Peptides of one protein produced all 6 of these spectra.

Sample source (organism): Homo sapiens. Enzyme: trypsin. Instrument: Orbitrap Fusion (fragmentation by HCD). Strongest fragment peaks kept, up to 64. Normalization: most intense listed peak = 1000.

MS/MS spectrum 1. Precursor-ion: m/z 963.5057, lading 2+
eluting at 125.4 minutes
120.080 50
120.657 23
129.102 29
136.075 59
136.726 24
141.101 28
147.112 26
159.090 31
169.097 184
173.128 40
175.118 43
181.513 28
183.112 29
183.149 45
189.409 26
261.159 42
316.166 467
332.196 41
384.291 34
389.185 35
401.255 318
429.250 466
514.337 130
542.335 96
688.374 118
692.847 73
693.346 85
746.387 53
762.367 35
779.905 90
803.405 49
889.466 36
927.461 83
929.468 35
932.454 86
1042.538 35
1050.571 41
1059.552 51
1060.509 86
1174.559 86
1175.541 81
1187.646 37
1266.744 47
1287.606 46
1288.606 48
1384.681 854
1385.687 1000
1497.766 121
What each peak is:
m/z 1385.69: y12 13C
m/z 1384.68: y12
m/z 316.17: b3
m/z 429.25: b4
m/z 401.26: a4
m/z 169.10: b2
m/z 514.34: a5
m/z 1497.77: y13
m/z 688.37: y6
m/z 542.34: b5
m/z 1174.56: y10
m/z 932.45: y8
m/z 1060.51: y9
m/z 693.35: y12(2+) 13C
m/z 692.85: y12(2+)
m/z 120.08: Imm-F
m/z 803.41: y7
m/z 175.12: y1
m/z 261.16: int FL
m/z 332.20: int AFL
m/z 141.10: a2
Call: PAFLLPLNQEDNTNLAR
Probability correct: 99%
Not ruled out: none close

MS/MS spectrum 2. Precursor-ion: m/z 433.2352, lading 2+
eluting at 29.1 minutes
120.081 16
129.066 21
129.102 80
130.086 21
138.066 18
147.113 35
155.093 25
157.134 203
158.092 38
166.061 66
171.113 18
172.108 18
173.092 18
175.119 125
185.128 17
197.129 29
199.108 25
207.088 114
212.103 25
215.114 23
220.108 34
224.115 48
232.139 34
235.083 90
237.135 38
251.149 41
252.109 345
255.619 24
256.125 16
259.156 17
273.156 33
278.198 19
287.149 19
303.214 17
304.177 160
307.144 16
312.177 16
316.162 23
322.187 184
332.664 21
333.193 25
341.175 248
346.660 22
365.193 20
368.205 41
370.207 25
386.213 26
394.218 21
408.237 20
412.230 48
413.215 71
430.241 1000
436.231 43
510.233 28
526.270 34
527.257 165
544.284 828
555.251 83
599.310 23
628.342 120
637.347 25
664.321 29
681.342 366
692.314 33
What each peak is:
m/z 430.24: y4
m/z 544.28: y5
m/z 681.34: y6
m/z 252.11: int HN
m/z 341.18: y6(2+)
m/z 157.13: a2
m/z 322.19: b3
m/z 527.26: y5-NH3
m/z 304.18: b3-H2O
m/z 175.12: y1
m/z 413.22: y4-NH3
m/z 224.12: int HN-CO
m/z 412.23: y4-H2O
m/z 436.23: b4
m/z 251.15: int IH
m/z 158.09: y1-NH3
m/z 526.27: y5-H2O
m/z 232.14: y2
m/z 664.32: y6-NH3
m/z 212.10: int NP
m/z 199.11: int PT
m/z 316.16: y3-NH3
m/z 215.11: y2-NH3
m/z 332.66: y6-NH3(2+)
m/z 408.24: a4
m/z 365.19: int IHN
m/z 171.11: int PT-CO
m/z 185.13: b2
Call: AIHNPTGR
Probability correct: 99%
Not ruled out: none close

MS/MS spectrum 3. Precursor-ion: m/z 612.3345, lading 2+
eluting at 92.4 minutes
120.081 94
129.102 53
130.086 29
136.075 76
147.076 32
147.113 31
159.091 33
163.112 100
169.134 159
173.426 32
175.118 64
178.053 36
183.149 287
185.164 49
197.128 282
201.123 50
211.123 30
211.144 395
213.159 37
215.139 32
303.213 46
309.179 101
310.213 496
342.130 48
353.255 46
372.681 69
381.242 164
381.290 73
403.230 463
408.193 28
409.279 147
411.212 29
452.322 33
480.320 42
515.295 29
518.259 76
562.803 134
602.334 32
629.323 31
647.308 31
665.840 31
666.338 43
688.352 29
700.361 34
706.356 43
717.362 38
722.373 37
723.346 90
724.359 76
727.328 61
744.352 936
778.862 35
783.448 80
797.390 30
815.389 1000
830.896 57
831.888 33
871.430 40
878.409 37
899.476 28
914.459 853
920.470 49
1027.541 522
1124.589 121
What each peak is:
m/z 815.39: y7
m/z 744.35: y6
m/z 914.46: y8
m/z 1027.54: y9
m/z 310.21: b3
m/z 403.23: y3
m/z 211.14: int PL
m/z 183.15: int PL-CO
m/z 197.13: b2
m/z 169.13: a2
m/z 409.28: b4
m/z 562.80: y10(2+)
m/z 1124.59: y10
m/z 518.26: y4
m/z 372.68: y6(2+)
m/z 727.33: y6-NH3
m/z 185.16: int LV-CO
m/z 342.13: int PED
m/z 480.32: b5
m/z 213.16: int LV
m/z 452.32: a5
m/z 647.31: y5
m/z 797.39: y7-H2O
m/z 408.19: y7(2+)
Call: VPLVAPEDLRD
Probability correct: 99%
Not ruled out: none close

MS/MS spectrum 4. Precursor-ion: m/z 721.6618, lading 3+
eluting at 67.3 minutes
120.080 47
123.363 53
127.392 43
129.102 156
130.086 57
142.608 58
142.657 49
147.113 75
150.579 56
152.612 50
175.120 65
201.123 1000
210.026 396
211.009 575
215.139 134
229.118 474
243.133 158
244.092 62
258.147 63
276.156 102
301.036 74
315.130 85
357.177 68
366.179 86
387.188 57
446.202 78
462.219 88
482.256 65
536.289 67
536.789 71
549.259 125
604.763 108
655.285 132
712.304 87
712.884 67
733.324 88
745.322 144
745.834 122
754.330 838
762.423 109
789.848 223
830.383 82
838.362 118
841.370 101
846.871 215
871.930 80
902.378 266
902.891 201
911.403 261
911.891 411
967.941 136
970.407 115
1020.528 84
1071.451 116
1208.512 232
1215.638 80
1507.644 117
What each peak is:
m/z 201.12: a2
m/z 754.33: y13(2+)
m/z 229.12: b2
m/z 902.38: y16-H2O(2+)
m/z 911.40: y16(2+)
m/z 1208.51: y10
m/z 789.85: y14(2+)
m/z 846.87: y15(2+)
m/z 902.89: y16-NH3(2+)
m/z 243.13: int IE
m/z 129.10: y1-H2O
m/z 745.32: y13-H2O(2+)
m/z 967.94: y17(2+)
m/z 215.14: int IE-CO
m/z 655.29: y11(2+)
m/z 549.26: y5
m/z 838.36: y15-NH3(2+)
m/z 1507.64: y13
m/z 1071.45: y9
m/z 970.41: y8
m/z 604.76: y10(2+)
m/z 276.16: y2
m/z 841.37: y7
m/z 462.22: y4
m/z 712.30: y6
m/z 315.13: int ENA
m/z 147.11: y1
m/z 357.18: int IEN
m/z 258.15: y2-H2O
m/z 244.09: int EN
m/z 130.09: y1-NH3
m/z 387.19: y3-H2O
Call: DIIENAPTTHTEEYSGEEK
Probability correct: 99%
Not ruled out: none close

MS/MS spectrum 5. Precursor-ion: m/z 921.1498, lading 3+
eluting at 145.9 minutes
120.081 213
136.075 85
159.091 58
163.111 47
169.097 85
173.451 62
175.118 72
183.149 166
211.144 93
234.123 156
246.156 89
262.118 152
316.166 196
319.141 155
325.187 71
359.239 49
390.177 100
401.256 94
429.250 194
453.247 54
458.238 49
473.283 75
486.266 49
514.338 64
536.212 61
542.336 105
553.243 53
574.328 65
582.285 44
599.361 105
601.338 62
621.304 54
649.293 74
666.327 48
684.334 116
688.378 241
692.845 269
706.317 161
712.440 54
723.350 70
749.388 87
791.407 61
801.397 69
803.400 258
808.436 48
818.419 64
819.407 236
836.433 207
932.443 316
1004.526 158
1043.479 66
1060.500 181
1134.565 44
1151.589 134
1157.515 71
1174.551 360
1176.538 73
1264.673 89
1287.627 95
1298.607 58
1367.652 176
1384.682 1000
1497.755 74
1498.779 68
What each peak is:
m/z 1384.68: y12
m/z 1174.55: y10
m/z 932.44: y8
m/z 692.85: y12(2+)
m/z 803.40: y7
m/z 688.38: y6
m/z 819.41: b8-NH3
m/z 120.08: Imm-F
m/z 836.43: b8
m/z 316.17: int PAF
m/z 429.25: int LPAF
m/z 1060.50: y9
m/z 1367.65: y12-NH3
m/z 183.15: int LP-CO
m/z 706.32: b7-NH3
m/z 1004.53: b10
m/z 234.12: a2
m/z 319.14: b3
m/z 262.12: b2
m/z 1151.59: b11
m/z 684.33: y12-NH3(2+)
m/z 542.34: int PAFLL
m/z 390.18: b4
m/z 1287.63: y11
m/z 211.14: int LP
m/z 246.16: y2
m/z 1264.67: b12
m/z 749.39: y13(2+)
m/z 169.10: int PA
m/z 136.08: Imm-Y
m/z 473.28: y4
m/z 1497.76: y13
m/z 649.29: b6-NH3
m/z 175.12: y1
m/z 325.19: int PLN
m/z 1157.52: y10-NH3
m/z 723.35: b7
m/z 1043.48: y9-NH3
m/z 574.33: y5
m/z 818.42: b8-H2O
m/z 536.21: b5-NH3
m/z 453.25: int PLNQ
m/z 553.24: b5
m/z 359.24: y3
m/z 808.44: a8
m/z 666.33: b6
m/z 582.29: int PLNQE
m/z 1134.57: b11-NH3
Call: NFGAYLGLPAFLLPLNQEDNTNLAR
Probability correct: 99%
Not ruled out: none close

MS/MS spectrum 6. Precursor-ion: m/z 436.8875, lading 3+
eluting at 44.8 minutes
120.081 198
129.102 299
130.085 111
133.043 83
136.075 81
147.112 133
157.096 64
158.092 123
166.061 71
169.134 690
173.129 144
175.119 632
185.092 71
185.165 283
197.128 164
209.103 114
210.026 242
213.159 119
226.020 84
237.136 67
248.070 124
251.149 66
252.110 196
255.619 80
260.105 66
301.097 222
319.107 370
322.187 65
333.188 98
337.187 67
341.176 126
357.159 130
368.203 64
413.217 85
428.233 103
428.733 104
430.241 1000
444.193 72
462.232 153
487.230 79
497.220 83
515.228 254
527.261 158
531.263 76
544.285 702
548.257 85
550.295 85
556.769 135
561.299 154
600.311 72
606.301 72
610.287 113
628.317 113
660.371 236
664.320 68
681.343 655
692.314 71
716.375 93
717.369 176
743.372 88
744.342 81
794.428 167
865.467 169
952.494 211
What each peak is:
m/z 430.24: y4
m/z 544.29: y5
m/z 169.13: a2
m/z 681.34: y6
m/z 175.12: y1
m/z 319.11: int C[+57.0215]SA
m/z 515.23: b5
m/z 301.10: int C[+57.0215]SA-H2O
m/z 952.49: y9
m/z 252.11: int HN
m/z 865.47: y8
m/z 794.43: y7
m/z 197.13: b2
m/z 527.26: y5-NH3
m/z 556.77: y10(2+)
m/z 357.16: b3
m/z 341.18: y6(2+)
m/z 248.07: int C[+57.0215]S
m/z 158.09: y1-NH3
m/z 628.32: b6
m/z 333.19: y3
m/z 413.22: y4-NH3
m/z 548.26: y10-NH3(2+)
m/z 133.04: Imm-C(cam)
m/z 497.22: b5-H2O
m/z 487.23: a5
m/z 606.30: y11(2+)
m/z 444.19: b4
m/z 664.32: y6-NH3
m/z 251.15: int IH
m/z 260.11: int VC[+57.0215]
m/z 322.19: int AIH
Call: PVC[+57.0215]SAIHNPTGR
Probability correct: 99%
Not ruled out: none close

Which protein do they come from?
Protein arginine N-methyltransferase 5 (PRMT5, O14744).

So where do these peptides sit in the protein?
NFGAYLGLPAFLLPLNQEDNTNLAR (112-136), PAFLLPLNQEDNTNLAR (120-136), VPLVAPEDLRD (155-165), DIIENAPTTHTEEYSGEEK (166-184), PVCSAIHNPTGR (620-631), AIHNPTGR (624-631).

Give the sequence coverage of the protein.
67 of its 637 residues (11%).